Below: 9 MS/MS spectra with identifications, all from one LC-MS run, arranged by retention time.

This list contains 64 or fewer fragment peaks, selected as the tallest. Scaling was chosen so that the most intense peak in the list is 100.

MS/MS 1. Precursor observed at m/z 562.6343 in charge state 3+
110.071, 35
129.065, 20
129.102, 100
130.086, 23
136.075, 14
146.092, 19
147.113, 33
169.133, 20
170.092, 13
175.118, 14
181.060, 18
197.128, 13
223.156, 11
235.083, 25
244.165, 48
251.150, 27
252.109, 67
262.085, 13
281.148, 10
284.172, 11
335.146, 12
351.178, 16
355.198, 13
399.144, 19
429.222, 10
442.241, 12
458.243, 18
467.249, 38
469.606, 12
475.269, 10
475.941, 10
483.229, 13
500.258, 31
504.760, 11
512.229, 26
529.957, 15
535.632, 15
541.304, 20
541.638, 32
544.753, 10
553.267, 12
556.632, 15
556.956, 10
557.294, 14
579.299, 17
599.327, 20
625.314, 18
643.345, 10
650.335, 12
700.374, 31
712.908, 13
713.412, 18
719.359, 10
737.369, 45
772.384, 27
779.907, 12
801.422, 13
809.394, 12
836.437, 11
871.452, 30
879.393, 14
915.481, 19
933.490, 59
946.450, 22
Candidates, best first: {"NM[Oxidation]HLLKPVSAHASHK": "confident"}
Share of listed intensity explained: 51%
Cleavages seen: 12 of 14
Residues whose order the peaks leave open: N1-M2, A12-S13
Peak labels:
- y1, 147.113
- y2, 284.172
- y4, 442.241
- y5, 579.299
- y6, 650.335
- y7, 737.369
- y8, 836.437
- y9, 933.490
- y9^2, 467.249
- y13^2, 712.908
- b2, 262.085
- b3, 399.144
- b4, 512.229
- b5, 625.314
- b8^2, 475.269
- y1-18, 129.102
- y1-17, 130.086
- y5-18^2, 281.148
- y7-18, 719.359
- y9-18, 915.481
- y9-18^2, 458.243
- b3-64, 335.146
- precursor-64^3, 541.304
- precursor-18^3, 556.632
- precursor-17^3, 556.956
- internal PVSA, 355.198
- H immonium, 110.071
- precursor-64^3+i, 541.638
- precursor-17^3+i, 557.294
- y13^2+i, 713.412

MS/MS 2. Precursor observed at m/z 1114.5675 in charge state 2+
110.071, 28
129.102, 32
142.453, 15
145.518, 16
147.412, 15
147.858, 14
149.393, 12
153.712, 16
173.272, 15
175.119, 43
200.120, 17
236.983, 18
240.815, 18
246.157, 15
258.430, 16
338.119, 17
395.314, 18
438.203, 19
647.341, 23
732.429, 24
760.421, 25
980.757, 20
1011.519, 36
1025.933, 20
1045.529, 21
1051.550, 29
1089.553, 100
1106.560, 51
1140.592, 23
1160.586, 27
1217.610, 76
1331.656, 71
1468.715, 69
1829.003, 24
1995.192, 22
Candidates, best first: {"KFIEELHNGAPTTITNTGER": "fairly confident"}
Share of listed intensity explained: 52%
Cleavages seen: 7 of 19
Residues whose order the peaks leave open: K1-E5, P11-E19
Peak labels:
- y1, 175.119
- y10, 1089.553
- y11, 1160.586
- y12, 1217.610
- y13, 1331.656
- y14, 1468.715
- b5, 647.341
- b6, 760.421
- b8, 1011.519
- a6, 732.429
- H immonium, 110.071

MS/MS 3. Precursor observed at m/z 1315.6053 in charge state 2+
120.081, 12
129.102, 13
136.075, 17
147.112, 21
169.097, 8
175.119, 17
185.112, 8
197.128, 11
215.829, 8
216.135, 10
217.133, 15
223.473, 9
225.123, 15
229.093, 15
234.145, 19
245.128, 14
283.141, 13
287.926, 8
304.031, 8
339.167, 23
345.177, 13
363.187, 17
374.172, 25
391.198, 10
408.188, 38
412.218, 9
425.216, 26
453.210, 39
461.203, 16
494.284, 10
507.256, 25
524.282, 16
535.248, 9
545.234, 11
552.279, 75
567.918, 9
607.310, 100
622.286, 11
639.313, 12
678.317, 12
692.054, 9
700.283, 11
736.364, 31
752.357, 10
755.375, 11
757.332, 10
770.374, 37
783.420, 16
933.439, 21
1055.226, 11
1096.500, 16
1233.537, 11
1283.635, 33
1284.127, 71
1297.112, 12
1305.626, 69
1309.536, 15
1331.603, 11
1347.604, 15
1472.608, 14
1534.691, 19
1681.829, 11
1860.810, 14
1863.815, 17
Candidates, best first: {"[Gln->pyro-Glu]-QLNNVSGASSLNDNHYYYPFESK": "fairly confident"}
Share of listed intensity explained: 57%
Cleavages seen: 14 of 22
Residues whose order the peaks leave open: Q1-L2, G7-A8, S9-D13, N14-H15, P19-F20
Peak labels:
- y1, 147.112
- y2, 234.145
- y3, 363.187
- y5, 607.310
- y6, 770.374
- y7, 933.439
- y8, 1096.500
- y10, 1347.604
- y15, 1863.815
- b2, 225.123
- b3, 339.167
- b4, 453.210
- b5, 552.279
- b6, 639.313
- b15, 1534.691
- b17, 1860.810
- y1-18, 129.102
- y2-18, 216.135
- y3-18, 345.177
- y6-18, 752.357
- b5-17, 535.248
- b6-17, 622.286
- b7-18, 678.317
- a2, 197.128
- a4, 425.216
- a5, 524.282
- internal PF-28, 217.133
- internal NN, 229.093
- internal PF, 245.128
- internal PFE, 374.172
- internal PFES, 461.203
- F immonium, 120.081
- Y immonium, 136.075

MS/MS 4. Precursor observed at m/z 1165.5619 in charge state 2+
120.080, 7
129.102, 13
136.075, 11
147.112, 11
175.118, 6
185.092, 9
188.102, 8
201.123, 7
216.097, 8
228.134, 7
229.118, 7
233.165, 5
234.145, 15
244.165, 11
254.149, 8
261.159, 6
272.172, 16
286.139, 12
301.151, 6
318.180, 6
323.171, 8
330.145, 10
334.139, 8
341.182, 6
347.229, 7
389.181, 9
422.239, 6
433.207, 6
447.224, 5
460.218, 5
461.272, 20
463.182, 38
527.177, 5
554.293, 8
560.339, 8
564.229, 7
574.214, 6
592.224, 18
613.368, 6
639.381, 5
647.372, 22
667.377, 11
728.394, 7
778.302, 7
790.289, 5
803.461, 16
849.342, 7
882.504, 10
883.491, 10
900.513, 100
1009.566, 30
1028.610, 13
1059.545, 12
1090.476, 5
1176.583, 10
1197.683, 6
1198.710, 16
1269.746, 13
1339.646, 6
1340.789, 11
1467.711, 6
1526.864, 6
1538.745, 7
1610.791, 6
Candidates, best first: {"FANPYQAAQYGYIDDVIEPR": "fairly confident"}
Share of listed intensity explained: 11%
Cleavages seen: 8 of 19
Residues whose order the peaks leave open: F1-A7, G11-D14, V16-E18
Peak labels:
- y1, 175.118
- y2, 272.172
- y5, 613.368
- y6, 728.394
- y10, 1176.583
- y11, 1339.646
- y12, 1467.711
- y13, 1538.745
- F immonium, 120.080
- Y immonium, 136.075

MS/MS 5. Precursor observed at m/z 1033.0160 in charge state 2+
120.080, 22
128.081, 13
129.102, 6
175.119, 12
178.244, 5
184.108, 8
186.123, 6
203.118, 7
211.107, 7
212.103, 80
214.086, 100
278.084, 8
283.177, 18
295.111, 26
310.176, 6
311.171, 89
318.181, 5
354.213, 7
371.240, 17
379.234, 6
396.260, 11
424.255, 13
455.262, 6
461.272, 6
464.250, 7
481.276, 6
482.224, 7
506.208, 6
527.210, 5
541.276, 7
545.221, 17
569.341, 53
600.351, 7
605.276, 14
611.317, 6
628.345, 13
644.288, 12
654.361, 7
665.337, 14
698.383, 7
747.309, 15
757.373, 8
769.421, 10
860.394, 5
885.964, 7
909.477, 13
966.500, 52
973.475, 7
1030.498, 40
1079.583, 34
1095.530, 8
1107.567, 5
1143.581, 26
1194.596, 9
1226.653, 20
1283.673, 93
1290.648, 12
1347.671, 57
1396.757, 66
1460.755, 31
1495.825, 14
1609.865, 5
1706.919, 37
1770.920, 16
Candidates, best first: {"FM[Oxidation]PNVLGFLGGM[Oxidation]AEPTPVR": "confident"}
Share of listed intensity explained: 69%
Cleavages seen: 13 of 18
Residues whose order the peaks leave open: F1-M2, P3-N4, G11-M12, P15-T16, P17-V18
Peak labels:
- y1, 175.119
- y3, 371.240
- y5, 569.341
- y6, 698.383
- y7, 769.421
- y9, 973.475
- y10, 1030.498
- y11, 1143.581
- y12, 1290.648
- y13, 1347.671
- y14, 1460.755
- y17, 1770.920
- y17^2, 885.964
- b2, 295.111
- b4, 506.208
- b5, 605.276
- y3-17, 354.213
- y4-17, 455.262
- y9-64, 909.477
- y10-64, 966.500
- y11-64, 1079.583
- y12-64, 1226.653
- y13-64, 1283.673
- y13-18^2, 665.337
- y14-64, 1396.757
- y15-64, 1495.825
- y16-64, 1609.865
- y17-64, 1706.919
- b5-64, 541.276
- b6-64, 654.361
- b7-18, 757.373
- internal PNV, 311.171
- internal LGF, 318.181
- internal PNVL, 424.255
- internal PNVLG, 481.276
- internal PNVLGF, 628.345
- F immonium, 120.080

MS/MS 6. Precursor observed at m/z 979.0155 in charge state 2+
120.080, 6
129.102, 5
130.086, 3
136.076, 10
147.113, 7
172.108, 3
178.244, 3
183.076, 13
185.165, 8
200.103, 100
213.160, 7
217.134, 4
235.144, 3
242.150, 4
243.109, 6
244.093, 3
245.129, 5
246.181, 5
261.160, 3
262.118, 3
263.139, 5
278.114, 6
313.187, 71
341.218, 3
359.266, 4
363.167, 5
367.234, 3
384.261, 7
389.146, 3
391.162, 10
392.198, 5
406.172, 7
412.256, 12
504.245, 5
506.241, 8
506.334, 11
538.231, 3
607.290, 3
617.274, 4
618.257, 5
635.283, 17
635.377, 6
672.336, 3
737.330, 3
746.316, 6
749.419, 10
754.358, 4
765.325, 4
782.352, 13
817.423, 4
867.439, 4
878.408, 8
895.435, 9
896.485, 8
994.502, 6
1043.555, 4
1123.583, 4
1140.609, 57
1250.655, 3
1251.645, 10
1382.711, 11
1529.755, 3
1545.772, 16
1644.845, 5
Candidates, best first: {"AQLVYNQPFFNEFLVK": "confident"}
Share of listed intensity explained: 88%
Cleavages seen: 13 of 15
Residues whose order the peaks leave open: A1-Q2, N6-Q7
Peak labels:
- y1, 147.113
- y2, 246.181
- y3, 359.266
- y4, 506.334
- y5, 635.377
- y6, 749.419
- y7, 896.485
- y8, 1043.555
- y9, 1140.609
- y11, 1382.711
- y12, 1545.772
- y13, 1644.845
- b2, 200.103
- b3, 313.187
- b4, 412.256
- b7, 817.423
- y1-18, 129.102
- y1-17, 130.086
- y9-17, 1123.583
- y10-18, 1250.655
- y10-17, 1251.645
- b2-17, 183.076
- b6-17, 672.336
- a2, 172.108
- a4, 384.261
- internal LV-28, 185.165
- internal LV, 213.160
- internal PF-28, 217.134
- internal VY-28, 235.144
- internal QL, 242.150
- internal NQ, 243.109
- internal NE, 244.093
- internal PF, 245.129
- internal FL, 261.160
- internal FN, 262.118
- internal VY, 263.139
- internal YN, 278.114
- internal QLV, 341.218
- internal FNE, 391.162
- internal PFF, 392.198
- internal YNQ, 406.172
- internal NEFL, 504.245
- internal PFFN, 506.241
- internal FFNE, 538.231
- internal PFFNE, 635.283
- internal PFFNEF, 782.352
- F immonium, 120.080
- Y immonium, 136.076

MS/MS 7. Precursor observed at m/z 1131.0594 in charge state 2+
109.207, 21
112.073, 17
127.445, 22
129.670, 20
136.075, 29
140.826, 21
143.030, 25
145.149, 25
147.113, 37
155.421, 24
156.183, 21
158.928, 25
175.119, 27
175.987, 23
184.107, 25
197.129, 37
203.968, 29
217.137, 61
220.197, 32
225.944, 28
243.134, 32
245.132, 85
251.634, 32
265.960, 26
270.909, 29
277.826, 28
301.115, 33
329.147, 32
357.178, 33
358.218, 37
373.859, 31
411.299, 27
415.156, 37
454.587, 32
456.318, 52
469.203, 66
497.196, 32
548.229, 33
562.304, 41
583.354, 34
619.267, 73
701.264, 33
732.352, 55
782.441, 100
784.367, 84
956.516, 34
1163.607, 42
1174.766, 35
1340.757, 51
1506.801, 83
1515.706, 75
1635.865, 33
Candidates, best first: {"MILSSLTPAELC[Carbamidomethyl]NVIANGDDK": "fairly confident"}
Share of listed intensity explained: 23%
Cleavages seen: 7 of 20
Residues whose order the peaks leave open: M1-I2, S4-T7, P8-V14, N17-D20
Peak labels:
- y1, 147.113
- y5, 548.229
- y6, 619.267
- y7, 732.352
- y14, 1515.706
- b2, 245.132
- b3, 358.218
- a2, 217.137
Further peaks fit a co-eluting peptide: VNDANIEPVFFAYPDNPVLK/2 at m/z 1131.57, with b3 329.147, y4 456.318, y7 782.441, y10 1163.607, y13 1506.801

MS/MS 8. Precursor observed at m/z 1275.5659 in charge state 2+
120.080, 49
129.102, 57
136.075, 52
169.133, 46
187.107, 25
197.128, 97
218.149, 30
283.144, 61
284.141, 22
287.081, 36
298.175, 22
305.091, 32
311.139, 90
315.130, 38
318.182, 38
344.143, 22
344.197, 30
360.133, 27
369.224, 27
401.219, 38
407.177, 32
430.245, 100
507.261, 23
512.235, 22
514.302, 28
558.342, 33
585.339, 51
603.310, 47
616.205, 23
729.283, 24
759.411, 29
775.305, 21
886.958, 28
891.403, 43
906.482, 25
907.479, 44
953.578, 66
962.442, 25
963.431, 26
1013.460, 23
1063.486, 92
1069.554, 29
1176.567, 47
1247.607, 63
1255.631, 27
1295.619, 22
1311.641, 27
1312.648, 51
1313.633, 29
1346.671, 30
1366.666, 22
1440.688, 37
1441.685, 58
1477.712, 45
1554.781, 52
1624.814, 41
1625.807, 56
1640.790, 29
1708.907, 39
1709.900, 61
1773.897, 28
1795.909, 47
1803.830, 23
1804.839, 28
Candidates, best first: {"GC[Carbamidomethyl]SVDDIYYMVAITAC[Carbamidomethyl]QAQDAKA": "confident"}
Share of listed intensity explained: 30%
Cleavages seen: 12 of 22
Residues whose order the peaks leave open: G1-S3, V4-I7, C16-Q17, A18-A21, K22-A23
Peak labels:
- y2, 218.149
- y6, 603.310
- y8, 891.403
- y9, 962.442
- y10, 1063.486
- y11, 1176.567
- y12, 1247.607
- y13, 1346.671
- y14, 1477.712
- y15, 1640.790
- y16, 1803.830
- b3, 305.091
- b3-18, 287.081
- b6-18, 616.205
- b7-18, 729.283
- internal AQD, 315.130
- internal DDI, 344.143
- internal AC[Carbamidomethyl]Q, 360.133
- Y immonium, 136.075
- y16+i, 1804.839

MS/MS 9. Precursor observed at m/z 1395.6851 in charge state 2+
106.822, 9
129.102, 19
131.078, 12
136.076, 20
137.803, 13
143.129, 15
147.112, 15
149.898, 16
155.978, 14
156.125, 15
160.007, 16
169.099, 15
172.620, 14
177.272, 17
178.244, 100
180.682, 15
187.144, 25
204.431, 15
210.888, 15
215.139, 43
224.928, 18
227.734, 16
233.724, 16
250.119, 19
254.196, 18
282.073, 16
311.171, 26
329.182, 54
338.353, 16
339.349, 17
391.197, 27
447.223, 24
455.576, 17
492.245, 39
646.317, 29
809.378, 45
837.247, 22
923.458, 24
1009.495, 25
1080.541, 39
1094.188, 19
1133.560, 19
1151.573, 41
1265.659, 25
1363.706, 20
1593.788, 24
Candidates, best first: {"TINYIC[Carbamidomethyl]GDLFTEVIAASLYGDNVNK": "fairly confident"}
Share of listed intensity explained: 47%
Cleavages seen: 11 of 24
Residues whose order the peaks leave open: T1-I2, I5-F10, T11-E12, V13-I14, S17-L18, G20-N24
Peak labels:
- y1, 147.112
- y6, 646.317
- y7, 809.378
- y9, 1009.495
- y10, 1080.541
- y11, 1151.573
- y13, 1363.706
- y15, 1593.788
- b2, 215.139
- b3, 329.182
- b4, 492.245
- y1-18, 129.102
- y11-18, 1133.560
- b3-18, 311.171
- a2, 187.144
- internal INY, 391.197
- Y immonium, 136.076

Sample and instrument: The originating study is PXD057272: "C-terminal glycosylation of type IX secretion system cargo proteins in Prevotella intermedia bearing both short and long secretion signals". The biological source of the sample is Prevotella intermedia ATCC 25611 = DSM 20706. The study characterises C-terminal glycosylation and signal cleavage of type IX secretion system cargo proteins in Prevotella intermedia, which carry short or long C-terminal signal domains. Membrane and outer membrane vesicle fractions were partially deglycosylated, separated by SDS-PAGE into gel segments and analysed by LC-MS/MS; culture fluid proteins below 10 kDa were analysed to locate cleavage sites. The sample: strain: ATCC 25611; medium: brain-heart infusion and tryptic soy broth with hemin, vitamin K and cysteine; time: 24 h growth. Proteolysis: trypsin. Recorded on Orbitrap Fusion Lumos.